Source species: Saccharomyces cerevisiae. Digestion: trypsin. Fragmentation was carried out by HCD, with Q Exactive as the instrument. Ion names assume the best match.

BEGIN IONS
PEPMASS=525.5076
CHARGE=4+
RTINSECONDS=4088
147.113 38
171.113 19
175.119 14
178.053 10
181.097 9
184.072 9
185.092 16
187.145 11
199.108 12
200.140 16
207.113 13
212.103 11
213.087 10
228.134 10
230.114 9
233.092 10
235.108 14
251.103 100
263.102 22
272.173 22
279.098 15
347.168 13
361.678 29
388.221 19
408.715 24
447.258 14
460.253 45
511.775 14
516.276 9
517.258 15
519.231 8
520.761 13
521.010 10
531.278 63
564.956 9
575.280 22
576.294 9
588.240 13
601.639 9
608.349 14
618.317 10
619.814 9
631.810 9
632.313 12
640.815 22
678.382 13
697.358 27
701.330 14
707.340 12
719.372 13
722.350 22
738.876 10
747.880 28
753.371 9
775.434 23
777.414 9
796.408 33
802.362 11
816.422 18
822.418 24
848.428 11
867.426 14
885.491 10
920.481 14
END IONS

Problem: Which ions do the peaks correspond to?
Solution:
y1: 147.113
y4: 447.258
y9^2+: 511.775
y10^2+: 576.294
y11^2+: 640.815
y12^2+: 697.358
y13^2+: 747.880
y14^2+: 796.408
y14^3+: 531.278
y15^3+: 564.956
b2: 279.098
y11-18^2+: 631.810
y13-18^2+: 738.876
b7-17: 802.362
a2: 251.103
parent-18^4+: 521.010
int PTIEEH: 707.340
y11-18^2+ isotope: 632.313

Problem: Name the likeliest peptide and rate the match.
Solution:
- DYQTPTIEEHSTHLSNVK	0.99

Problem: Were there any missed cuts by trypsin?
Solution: Zero.

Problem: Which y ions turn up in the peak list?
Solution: y1, y4, y9, y10, y11, y12, y13, y14 and y15.

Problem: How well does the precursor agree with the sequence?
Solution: The calculated value is m/z 525.5065, and the resulting error is +2.2 ppm.

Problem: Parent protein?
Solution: RNA-binding protein NAB6 (NAB6, Q03735), residues 547 to 564.